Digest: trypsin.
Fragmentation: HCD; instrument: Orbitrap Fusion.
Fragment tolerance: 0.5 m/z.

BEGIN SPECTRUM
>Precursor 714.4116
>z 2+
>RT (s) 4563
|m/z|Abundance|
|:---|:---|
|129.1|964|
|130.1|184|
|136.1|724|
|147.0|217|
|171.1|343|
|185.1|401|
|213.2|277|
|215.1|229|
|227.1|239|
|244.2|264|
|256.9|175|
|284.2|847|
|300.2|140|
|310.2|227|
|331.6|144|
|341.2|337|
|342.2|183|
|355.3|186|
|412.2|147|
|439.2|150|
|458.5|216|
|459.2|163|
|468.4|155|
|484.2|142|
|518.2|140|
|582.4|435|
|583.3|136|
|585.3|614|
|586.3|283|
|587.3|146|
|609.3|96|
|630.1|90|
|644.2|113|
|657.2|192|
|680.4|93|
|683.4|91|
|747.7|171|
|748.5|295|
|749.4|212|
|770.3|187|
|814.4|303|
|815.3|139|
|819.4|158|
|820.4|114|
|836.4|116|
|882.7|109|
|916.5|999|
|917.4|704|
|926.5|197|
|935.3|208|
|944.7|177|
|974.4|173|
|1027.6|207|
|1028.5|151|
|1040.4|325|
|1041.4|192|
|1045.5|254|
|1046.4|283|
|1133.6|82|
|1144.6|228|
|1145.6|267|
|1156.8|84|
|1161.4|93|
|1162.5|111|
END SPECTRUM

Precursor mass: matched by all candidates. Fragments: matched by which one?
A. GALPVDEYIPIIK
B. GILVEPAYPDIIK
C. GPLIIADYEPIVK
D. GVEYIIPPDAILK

Choose B, GILVEPAYPDIIK.

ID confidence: firm, 99%
Peaks accounted for: 129.1 [y1-H2O]; 136.1 [Imm-Y]; 147.0 [y1]; 171.1 [b2]; 284.2 [b3]; 355.3 [a4 or y3-H2O]; 484.2 [a5]; 585.3 [y5]; 586.3 [y5 M+1]; 609.3 [b6]; 680.4 [b7]; 748.5 [y6]; 819.4 [y7]; 916.5 [y8]; 917.4 [y8 M+1]; 1027.6 [y9-H2O or a10]; 1045.5 [y9]; 1144.6 [y10]